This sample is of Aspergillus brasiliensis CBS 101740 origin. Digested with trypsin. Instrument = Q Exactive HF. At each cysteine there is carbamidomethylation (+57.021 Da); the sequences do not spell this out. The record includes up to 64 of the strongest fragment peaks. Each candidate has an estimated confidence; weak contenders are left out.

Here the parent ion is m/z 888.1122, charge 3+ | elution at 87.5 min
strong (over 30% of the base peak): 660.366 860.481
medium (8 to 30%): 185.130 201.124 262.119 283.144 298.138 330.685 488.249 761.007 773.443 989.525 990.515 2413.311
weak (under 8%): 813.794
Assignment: FNPVYQWLYFDSLESLPTSVTR
Chance of being right: 0.60
Annotated peaks:
ion	m/z
y(6)	660.366
y(8)	860.481
y(9)	989.525
y(7)	773.443
b(2)	262.119
y(6)(2+)	330.685
internal SL	201.124
internal PVYQ	488.249